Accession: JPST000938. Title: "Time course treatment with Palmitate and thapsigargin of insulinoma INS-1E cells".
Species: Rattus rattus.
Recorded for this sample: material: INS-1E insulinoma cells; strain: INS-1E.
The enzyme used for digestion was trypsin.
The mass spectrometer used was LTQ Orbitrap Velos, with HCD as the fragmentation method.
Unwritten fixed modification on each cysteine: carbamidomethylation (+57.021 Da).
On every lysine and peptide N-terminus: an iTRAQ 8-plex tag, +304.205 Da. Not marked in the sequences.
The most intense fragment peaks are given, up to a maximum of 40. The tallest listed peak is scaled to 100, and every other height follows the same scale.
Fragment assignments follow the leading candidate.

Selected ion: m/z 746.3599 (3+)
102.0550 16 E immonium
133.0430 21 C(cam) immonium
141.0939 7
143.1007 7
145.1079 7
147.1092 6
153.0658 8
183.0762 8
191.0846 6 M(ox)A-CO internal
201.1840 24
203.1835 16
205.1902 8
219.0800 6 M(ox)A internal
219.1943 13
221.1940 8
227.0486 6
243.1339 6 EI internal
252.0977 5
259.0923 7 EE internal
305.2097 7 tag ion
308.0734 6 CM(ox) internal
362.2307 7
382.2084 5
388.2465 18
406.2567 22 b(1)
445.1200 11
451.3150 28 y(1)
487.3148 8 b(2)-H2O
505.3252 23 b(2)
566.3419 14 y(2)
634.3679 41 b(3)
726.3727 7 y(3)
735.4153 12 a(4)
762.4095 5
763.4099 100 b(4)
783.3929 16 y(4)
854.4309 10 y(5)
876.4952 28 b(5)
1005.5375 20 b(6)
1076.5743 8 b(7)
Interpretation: TVEEIEACM(ox)AGCDK (0.99)
Modified residues: oxidation on M9; Chemical formula: C77[13C]14H153N23[15N]2O33S3; Calculated monoisotopic mass: 2236.0635 Da; Bonds covered: 12 of 13; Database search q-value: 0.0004; From protein: Xaa-Pro dipeptidase (Pepd, Q5I0D7); Measured neutral mass: 2236.058 Da